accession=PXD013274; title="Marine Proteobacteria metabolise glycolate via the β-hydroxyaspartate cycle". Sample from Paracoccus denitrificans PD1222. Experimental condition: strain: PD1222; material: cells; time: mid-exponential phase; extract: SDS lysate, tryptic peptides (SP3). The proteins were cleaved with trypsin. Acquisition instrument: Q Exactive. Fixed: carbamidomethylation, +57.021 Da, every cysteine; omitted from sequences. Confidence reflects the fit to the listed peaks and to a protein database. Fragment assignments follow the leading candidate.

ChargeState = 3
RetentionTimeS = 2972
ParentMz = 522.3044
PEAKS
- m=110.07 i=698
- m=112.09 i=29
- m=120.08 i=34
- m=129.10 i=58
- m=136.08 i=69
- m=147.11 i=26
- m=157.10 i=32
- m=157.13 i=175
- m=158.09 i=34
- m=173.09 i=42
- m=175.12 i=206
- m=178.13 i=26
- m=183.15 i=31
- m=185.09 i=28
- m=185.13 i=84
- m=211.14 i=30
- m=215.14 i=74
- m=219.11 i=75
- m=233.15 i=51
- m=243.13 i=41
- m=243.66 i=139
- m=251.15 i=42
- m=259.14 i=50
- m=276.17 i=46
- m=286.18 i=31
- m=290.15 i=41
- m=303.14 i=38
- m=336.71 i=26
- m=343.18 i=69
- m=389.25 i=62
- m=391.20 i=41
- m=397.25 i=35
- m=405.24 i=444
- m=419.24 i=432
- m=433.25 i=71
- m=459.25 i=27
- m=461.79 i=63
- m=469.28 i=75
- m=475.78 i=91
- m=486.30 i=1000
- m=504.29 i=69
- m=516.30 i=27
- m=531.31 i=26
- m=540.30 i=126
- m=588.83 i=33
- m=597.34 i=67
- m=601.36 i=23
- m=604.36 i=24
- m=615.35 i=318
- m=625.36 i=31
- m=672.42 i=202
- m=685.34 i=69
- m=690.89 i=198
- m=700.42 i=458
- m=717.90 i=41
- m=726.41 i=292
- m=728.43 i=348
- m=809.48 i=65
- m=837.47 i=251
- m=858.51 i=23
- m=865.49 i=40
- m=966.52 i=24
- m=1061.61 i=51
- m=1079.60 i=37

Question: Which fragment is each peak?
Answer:
110.07: imm H
112.09: imm R-NH3
136.08: imm Y
157.13: a2
158.09: y1-NH3
175.12: y1
183.15: int PL-CO
185.13: b2
211.14: int PL
215.14: int LT
243.13: int LE
243.66: y4^2+
251.15: int HL
259.14: y2-NH3
276.17: y2
389.25: y3
419.24: b7^2+
433.25: y7^2+
469.28: y4-NH3
475.78: b8^2+
486.30: y4
504.29: b4
516.30: parent-H2O^3+
531.31: y9^2+
540.30: b9^2+
588.83: b10^2+
597.34: y5-H2O
615.35: y5
672.42: a6
690.89: y11^2+
700.42: b6
717.90: y12-NH3^2+
726.41: y12^2+
728.43: y6
809.48: a7
837.47: b7
865.49: y7
1061.61: y9
1079.60: b9

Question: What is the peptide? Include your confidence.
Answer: LAYRPVHLEPLTR
Match probability: 0.99

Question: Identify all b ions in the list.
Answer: b2, b4, b6, b7, b8, b9 and b10.

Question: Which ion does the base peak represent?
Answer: m/z 486.30 is identified as y4, representing the last 4 residues (PLTR), charge 1+.

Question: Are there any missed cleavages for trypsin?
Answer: No missed sites.